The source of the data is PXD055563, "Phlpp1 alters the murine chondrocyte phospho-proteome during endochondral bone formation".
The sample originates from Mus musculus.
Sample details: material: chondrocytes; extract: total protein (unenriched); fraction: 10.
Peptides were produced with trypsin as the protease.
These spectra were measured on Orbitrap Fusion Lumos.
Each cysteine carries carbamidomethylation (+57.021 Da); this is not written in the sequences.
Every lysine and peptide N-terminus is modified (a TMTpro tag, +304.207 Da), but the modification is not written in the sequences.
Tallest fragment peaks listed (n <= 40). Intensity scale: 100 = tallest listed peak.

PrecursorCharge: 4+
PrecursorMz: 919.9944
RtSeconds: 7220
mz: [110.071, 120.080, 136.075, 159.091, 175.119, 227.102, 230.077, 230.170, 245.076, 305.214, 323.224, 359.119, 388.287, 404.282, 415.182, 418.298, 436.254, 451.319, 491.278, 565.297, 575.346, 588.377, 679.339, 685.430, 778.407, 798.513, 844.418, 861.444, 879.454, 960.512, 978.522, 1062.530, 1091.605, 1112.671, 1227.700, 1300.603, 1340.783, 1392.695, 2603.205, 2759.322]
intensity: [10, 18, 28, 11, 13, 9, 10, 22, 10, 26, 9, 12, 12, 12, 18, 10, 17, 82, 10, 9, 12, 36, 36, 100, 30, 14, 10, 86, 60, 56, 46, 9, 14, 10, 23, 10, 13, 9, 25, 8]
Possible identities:
1. MENVTVLGEDVIVNDELYLNGASVLPHK (0.90)
Formula: C151[13C]14H268N36[15N]4O51S | Calculated monoisotopic mass: 3675.9679 Da | Error: -5.3 ppm | Matched intensity: 75% | Backbone bonds with an ion: 13 of 27 | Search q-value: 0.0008 | From protein: Mannose-1-phosphate guanylyltransferase catalytic subunit beta (Gmppb, Q8BTZ7) | Residues: 320-347 | Organism: Mus musculus
Peak identities:
110.071 imm. H
136.075 imm. Y
230.077 internal ND
245.076 internal ED
305.214 intact tag
359.119 internal NDE
415.182 internal LGED
436.254 b1
451.319 y1
565.297 b2
588.377 y2
679.339 b3
685.430 y3
778.407 b4
798.513 y4
861.444 b5-H2O
879.454 b5
960.512 b6-H2O
978.522 b6
1091.605 b7
1112.671 y8
1392.695 b10